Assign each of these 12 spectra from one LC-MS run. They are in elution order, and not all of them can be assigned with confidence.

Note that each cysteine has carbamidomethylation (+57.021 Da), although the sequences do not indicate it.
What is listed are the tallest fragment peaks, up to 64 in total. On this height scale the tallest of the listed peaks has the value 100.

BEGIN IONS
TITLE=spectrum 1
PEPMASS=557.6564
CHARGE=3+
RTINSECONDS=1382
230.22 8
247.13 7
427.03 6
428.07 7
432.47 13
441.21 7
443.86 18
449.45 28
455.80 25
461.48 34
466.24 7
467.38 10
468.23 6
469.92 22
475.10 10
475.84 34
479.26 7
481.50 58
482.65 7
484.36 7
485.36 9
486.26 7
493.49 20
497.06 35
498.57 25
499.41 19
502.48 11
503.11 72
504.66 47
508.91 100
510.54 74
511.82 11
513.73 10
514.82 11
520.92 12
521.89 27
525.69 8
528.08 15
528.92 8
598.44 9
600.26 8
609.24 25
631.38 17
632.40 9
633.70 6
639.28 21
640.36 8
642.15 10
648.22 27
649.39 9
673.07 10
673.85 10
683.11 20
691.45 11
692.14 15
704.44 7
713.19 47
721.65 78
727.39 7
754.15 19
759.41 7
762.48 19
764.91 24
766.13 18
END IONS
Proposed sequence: AASPKKNNTKKQKVE
Match confidence: 0.99
Not ruled out: none
Mass error: -0.1 ppm | Intensity explained: 47% | Bonds covered: 9 of 14
Peak annotations: {"b14^3": 508.91, "y12^2": 721.65, "y13^3": 510.54, "y4": 503.11, "y12^3": 481.50, "b13^2": 713.19, "b13^3": 475.84, "y10^2": 609.24, "y13^2": 764.91, "b14^2": 762.48, "y5": 631.38, "b10^2": 520.92, "y11^2": 673.07, "y5 isotope": 632.40, "b3": 230.22, "y2": 247.13, "y6": 759.41}

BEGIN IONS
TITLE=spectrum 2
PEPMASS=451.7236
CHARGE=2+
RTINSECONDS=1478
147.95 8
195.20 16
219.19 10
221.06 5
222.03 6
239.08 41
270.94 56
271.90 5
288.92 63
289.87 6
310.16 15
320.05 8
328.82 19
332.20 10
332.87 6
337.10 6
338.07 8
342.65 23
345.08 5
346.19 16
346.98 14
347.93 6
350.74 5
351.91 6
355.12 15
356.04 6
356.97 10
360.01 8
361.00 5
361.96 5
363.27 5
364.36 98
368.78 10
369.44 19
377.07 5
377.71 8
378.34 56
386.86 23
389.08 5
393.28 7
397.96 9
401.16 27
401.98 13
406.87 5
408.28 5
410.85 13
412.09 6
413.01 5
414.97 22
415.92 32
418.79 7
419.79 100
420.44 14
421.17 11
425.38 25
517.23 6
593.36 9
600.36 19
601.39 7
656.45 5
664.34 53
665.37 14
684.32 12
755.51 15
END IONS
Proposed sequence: THAKM[+15.9949]VAE
Match confidence: 0.99
Not ruled out: none
Mass error: -0.1 ppm | Intensity explained: 26% | Bonds covered: 5 of 7
Peak annotations: {"b7^2": 378.34, "y6": 664.34, "b2": 239.08, "y7^2": 401.16, "b7": 755.51, "b3": 310.16, "y6 isotope": 665.37, "b6": 684.32, "b4-NH3": 421.17, "y2": 219.19, "y5": 593.36, "y1": 147.95, "y6^2": 332.87, "b2-H2O": 221.06}

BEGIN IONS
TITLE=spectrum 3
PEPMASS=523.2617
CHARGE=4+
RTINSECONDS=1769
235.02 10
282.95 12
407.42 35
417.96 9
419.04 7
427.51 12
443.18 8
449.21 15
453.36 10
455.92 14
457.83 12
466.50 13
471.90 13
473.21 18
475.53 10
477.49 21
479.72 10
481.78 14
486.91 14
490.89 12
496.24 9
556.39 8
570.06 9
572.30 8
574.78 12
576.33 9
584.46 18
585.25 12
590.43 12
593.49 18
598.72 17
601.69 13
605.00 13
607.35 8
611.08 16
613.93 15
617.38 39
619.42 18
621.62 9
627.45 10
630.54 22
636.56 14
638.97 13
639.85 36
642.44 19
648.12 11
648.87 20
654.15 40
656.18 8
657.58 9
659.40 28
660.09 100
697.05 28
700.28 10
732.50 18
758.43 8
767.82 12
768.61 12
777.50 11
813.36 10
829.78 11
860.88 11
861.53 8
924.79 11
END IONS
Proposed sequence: IKKGEAADENEKKEPTSSE
Match confidence: 0.99
Not ruled out: none
Mass error: +0.1 ppm | Intensity explained: 33% | Bonds covered: 11 of 18
Peak annotations: {"y18^3": 660.09, "y17^3": 617.38, "b8^2": 407.42, "y12^2": 697.05, "b11^2": 593.49, "y13^2": 732.50, "b9^2": 471.90, "y10^2": 574.78, "y14^2": 767.82, "y16^2": 860.88, "y2": 235.02, "b6": 627.45, "b8": 813.36, "b12^2": 657.58, "b5": 556.39}

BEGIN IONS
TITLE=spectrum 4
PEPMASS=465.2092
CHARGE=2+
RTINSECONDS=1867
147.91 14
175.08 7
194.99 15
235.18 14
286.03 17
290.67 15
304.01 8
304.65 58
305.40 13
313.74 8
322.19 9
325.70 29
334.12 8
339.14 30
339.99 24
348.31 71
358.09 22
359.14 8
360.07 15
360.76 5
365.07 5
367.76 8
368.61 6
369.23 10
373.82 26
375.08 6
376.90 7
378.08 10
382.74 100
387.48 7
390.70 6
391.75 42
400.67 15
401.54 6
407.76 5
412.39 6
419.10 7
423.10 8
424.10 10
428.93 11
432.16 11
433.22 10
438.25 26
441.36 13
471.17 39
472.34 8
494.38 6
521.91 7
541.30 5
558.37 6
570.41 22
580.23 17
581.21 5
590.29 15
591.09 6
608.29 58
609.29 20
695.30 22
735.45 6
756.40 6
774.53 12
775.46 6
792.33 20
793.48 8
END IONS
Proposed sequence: HGYLHSSE
Match confidence: 0.99
Not ruled out: none
Mass error: -0.1 ppm | Intensity explained: 45% | Bonds covered: 7 of 7
Peak annotations: {"b6^2": 348.31, "b5^2": 304.65, "b5": 608.29, "b7^2": 391.75, "b4": 471.17, "b3": 358.09, "b6": 695.30, "y7": 792.33, "b5 isotope": 609.29, "a5": 580.23, "b2": 194.99, "b5-H2O": 590.29, "y2": 235.18, "y1": 147.91, "y3": 322.19, "b4 isotope": 472.34, "y7 isotope": 793.48, "y3-H2O": 304.01, "b5-H2O isotope": 591.09}

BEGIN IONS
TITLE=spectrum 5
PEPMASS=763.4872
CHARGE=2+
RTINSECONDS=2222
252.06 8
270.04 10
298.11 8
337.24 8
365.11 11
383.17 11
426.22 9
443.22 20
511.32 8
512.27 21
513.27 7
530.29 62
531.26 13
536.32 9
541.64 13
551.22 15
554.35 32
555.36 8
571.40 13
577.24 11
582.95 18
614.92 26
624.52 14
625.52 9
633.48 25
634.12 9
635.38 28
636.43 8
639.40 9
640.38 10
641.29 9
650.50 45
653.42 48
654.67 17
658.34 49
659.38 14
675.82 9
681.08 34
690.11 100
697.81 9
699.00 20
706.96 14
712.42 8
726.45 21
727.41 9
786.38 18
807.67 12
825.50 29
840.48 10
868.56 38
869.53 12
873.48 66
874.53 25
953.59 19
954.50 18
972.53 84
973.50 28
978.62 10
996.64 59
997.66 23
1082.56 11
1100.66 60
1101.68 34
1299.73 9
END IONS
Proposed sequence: LLAKKVSKKPATLE
Match confidence: 0.99
Not ruled out: none
Mass error: -0.3 ppm | Intensity explained: 72% | Bonds covered: 12 of 13
Peak annotations: {"b13^2": 690.11, "y9": 972.53, "y8": 873.48, "y5": 530.29, "y10": 1100.66, "b9": 996.64, "y6": 658.34, "b6": 653.42, "y12^2": 650.50, "b8": 868.56, "y10 isotope": 1101.68, "b5": 554.35, "y9 isotope": 973.50, "b6-H2O": 635.38, "y11^2": 614.92, "b12^2": 633.48, "y8 isotope": 874.53, "b9 isotope": 997.66, "y5-H2O": 512.27, "b11^2": 582.95, "y7": 786.38, "y6 isotope": 659.38, "y13^2": 706.96, "y5 isotope": 531.26, "b8 isotope": 869.53, "b9-H2O": 978.62, "y6-H2O": 640.38, "b5-H2O": 536.32, "b4": 426.22, "y12": 1299.73, "a7": 712.42, "b3": 298.11, "b5 isotope": 555.36, "y5-H2O isotope": 513.27}

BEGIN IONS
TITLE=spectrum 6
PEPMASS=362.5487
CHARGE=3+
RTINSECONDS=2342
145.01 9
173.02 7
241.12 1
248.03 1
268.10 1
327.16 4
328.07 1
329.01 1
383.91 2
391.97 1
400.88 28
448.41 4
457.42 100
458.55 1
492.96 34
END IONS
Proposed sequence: TALPARKTVE
Match confidence: 0.90
Not ruled out: none
Mass error: +0.2 ppm | Intensity explained: 93% | Bonds covered: 3 of 9
Peak annotations: {"y8^2": 457.42, "y9^2": 492.96, "y7^2": 400.88, "a2": 145.01, "b2": 173.02, "y8-H2O^2": 448.41}

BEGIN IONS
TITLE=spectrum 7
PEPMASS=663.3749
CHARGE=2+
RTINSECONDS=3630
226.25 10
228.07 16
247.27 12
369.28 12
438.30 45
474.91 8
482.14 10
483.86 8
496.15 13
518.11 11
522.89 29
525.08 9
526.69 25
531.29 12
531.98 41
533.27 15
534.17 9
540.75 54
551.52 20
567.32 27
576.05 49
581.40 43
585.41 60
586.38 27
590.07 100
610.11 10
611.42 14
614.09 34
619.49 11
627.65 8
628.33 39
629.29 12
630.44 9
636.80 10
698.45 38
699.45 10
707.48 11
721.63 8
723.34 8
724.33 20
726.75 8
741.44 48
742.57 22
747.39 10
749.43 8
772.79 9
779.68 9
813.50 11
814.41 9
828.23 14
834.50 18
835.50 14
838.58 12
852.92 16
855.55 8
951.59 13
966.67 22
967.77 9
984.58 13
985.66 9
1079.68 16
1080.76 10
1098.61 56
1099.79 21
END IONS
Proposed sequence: VKNGNDLPKLVE
Match confidence: 0.99
Not ruled out: none
Mass error: +0.1 ppm | Intensity explained: 49% | Bonds covered: 10 of 11
Peak annotations: {"b11^2": 590.07, "y5": 585.41, "y10": 1098.61, "b7": 741.44, "b6": 628.33, "y6": 698.45, "y11^2": 614.09, "y5 isotope": 586.38, "b7 isotope": 742.57, "b9": 966.67, "y10 isotope": 1099.79, "b7-NH3": 724.33, "b2": 228.07, "b10": 1079.68, "y9": 984.58, "y2": 247.27, "b8": 838.58, "b6 isotope": 629.29, "y7": 813.50, "y6 isotope": 699.45, "b10 isotope": 1080.76, "b9 isotope": 967.77, "y9 isotope": 985.66, "b9^2 or y9-H2O^2": 483.86, "b7-H2O": 723.34}

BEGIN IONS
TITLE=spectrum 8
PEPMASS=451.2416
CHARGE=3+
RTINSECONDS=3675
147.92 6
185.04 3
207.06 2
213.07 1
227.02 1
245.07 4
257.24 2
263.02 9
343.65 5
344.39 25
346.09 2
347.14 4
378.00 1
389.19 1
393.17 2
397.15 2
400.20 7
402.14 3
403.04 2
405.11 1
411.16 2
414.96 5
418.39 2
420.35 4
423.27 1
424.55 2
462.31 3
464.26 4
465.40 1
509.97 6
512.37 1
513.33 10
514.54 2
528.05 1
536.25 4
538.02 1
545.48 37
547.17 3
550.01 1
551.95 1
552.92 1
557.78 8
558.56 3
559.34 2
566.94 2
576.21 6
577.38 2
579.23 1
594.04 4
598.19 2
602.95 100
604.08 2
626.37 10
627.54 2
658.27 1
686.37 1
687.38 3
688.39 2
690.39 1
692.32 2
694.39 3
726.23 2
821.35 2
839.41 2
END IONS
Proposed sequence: KGDVILKYTADE
Match confidence: 0.99
Not ruled out: none
Mass error: -0.1 ppm | Intensity explained: 59% | Bonds covered: 6 of 11
Peak annotations: {"b11^2": 602.95, "b10^2": 545.48, "b5": 513.33, "b6": 626.37, "y2": 263.02, "b4": 400.20, "b9^2": 509.97, "y1": 147.92, "y7^2": 420.35, "b10-H2O^2": 536.25, "y2-H2O": 245.07, "y6": 726.23, "b6 isotope": 627.54}

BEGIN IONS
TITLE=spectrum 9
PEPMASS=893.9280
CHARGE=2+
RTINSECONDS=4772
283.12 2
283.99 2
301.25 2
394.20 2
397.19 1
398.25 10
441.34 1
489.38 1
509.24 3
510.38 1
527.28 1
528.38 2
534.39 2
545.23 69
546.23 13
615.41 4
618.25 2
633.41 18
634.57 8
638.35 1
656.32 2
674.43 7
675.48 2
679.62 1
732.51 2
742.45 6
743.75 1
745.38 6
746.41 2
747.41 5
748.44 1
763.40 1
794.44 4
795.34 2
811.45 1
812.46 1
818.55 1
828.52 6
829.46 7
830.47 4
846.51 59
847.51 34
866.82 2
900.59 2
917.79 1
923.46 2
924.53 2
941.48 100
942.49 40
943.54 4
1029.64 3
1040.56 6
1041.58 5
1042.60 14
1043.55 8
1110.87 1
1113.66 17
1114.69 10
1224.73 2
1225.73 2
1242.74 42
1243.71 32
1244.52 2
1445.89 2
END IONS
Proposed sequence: NVKFEEVPVAEPGQDE
Match confidence: 0.99
Not ruled out: none
Mass error: -0.4 ppm | Intensity explained: 84% | Bonds covered: 8 of 15
Peak annotations: {"y9": 941.48, "y5": 545.23, "b7": 846.51, "b11": 1242.74, "y9 isotope": 942.49, "b7 isotope": 847.51, "b11 isotope": 1243.71, "b10": 1113.66, "b9": 1042.60, "y5 isotope": 546.23, "b10 isotope": 1114.69, "b9 isotope": 1043.55, "y6": 674.43, "b7-NH3": 829.46, "b7-H2O": 828.52, "y7": 745.38, "y10": 1040.56, "b6": 747.41, "y10 isotope": 1041.58, "b7-NH3 isotope": 830.47, "b8": 943.54, "y9-H2O": 923.46, "b5": 618.25, "y6 isotope": 675.48, "b11-H2O": 1224.73, "y6-H2O": 656.32, "y7 isotope": 746.41, "b6 isotope": 748.44, "b4": 489.38}

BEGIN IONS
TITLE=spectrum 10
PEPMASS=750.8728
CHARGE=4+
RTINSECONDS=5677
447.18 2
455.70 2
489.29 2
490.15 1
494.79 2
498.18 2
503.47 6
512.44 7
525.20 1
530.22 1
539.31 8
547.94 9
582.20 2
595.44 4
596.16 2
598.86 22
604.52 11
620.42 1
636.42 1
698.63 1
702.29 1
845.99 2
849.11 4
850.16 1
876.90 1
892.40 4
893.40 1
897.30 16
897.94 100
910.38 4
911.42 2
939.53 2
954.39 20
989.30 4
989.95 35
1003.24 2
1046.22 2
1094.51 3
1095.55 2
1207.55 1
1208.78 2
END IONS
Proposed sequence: NAGVHSGDATIALPPYSLSEDILSRCKE
Match confidence: 0.60
Not ruled out: none
Peak annotations: {"y15^2": 897.94, "y17^2": 989.95, "y15^3": 598.86, "y16^2": 954.39, "b13^2": 604.52, "b12^2": 547.94, "b11^2": 512.44, "y14^2": 849.11, "b10-H2O": 892.40, "b10": 910.38, "b12": 1094.51, "y18^2": 1046.22, "b10 isotope": 911.42, "b12 isotope": 1095.55, "b10-H2O isotope": 893.40}

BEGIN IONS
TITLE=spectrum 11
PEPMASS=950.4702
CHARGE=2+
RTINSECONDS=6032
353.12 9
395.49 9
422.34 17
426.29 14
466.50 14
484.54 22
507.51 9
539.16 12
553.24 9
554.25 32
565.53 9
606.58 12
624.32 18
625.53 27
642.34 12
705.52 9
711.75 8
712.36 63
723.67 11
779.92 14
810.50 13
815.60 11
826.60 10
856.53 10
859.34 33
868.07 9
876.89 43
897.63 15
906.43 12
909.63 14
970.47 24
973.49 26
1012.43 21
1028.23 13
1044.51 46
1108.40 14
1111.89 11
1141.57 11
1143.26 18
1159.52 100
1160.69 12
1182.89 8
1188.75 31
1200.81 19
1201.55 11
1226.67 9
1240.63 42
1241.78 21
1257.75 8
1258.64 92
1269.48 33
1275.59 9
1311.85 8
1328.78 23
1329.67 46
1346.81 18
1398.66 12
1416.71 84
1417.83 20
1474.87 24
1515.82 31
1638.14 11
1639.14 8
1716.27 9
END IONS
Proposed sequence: LASIVSAVDANFSAKYDE
Match confidence: 0.99
Not ruled out: none
Mass error: -0.2 ppm | Intensity explained: 60% | Bonds covered: 13 of 17
Peak annotations: {"y10": 1159.52, "y11": 1258.64, "y13": 1416.71, "y6": 712.36, "y9": 1044.51, "y12": 1329.67, "b17^2": 876.89, "y7": 859.34, "y4": 554.25, "y14": 1515.82, "b12": 1188.75, "y8": 973.49, "b15": 1474.87, "b14-H2O": 1328.78, "y13 isotope": 1417.83, "b14": 1346.81, "b10-H2O": 909.63, "y3": 426.29, "b5-H2O": 466.50, "y13-H2O": 1398.66, "y10 isotope": 1160.69, "b7": 642.34, "y10-H2O": 1141.57, "b9": 856.53, "b13": 1275.59, "b13-H2O": 1257.75}

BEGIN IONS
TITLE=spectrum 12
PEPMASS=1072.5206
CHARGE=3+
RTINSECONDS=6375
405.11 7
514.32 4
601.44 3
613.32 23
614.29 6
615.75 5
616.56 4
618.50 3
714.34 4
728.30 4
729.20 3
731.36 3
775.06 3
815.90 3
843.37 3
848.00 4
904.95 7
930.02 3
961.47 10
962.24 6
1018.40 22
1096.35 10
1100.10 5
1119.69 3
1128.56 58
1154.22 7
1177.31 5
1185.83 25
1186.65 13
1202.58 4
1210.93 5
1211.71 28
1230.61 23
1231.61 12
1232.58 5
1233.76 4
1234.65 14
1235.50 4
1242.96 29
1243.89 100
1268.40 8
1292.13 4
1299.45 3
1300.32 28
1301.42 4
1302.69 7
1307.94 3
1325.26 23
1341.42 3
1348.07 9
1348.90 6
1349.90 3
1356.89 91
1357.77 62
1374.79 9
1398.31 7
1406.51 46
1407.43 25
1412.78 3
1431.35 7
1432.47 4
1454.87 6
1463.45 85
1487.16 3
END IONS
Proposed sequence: YQLVNIDDGYLNLM[+15.9949]TTDGTTKDDVRLPE
Match confidence: 0.90
Not ruled out: none
Mass error: +1.9 ppm | Intensity explained: 36% | Bonds covered: 10 of 27
Peak annotations: {"y24^2": 1356.89, "y25^2": 1406.51, "y22^2": 1242.96, "y21^2": 1185.83, "y5": 613.32, "y11": 1230.61, "b9 or y27^3": 1018.40, "y11 isotope": 1231.61, "b8 or y17^2": 961.47, "y24-NH3^2 or y24-H2O^2": 1348.07, "b3": 405.11, "y5 isotope": 614.29, "y11^2": 615.75, "b6-NH3": 714.34, "y6": 728.30, "y4": 514.32, "y15^2": 848.00, "y7": 843.37, "b6": 731.36}

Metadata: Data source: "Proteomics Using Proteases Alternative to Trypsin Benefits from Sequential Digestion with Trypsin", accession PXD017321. Organism of origin: Schizosaccharomyces pombe OY26. The sample: strain: oy26; material: whole cell lysate; extract: in-gel digest with GluC. enzyme=Glu-C. Acquired on LTQ Orbitrap Elite with CID. Fragment m/z values are accurate only to about 0.5.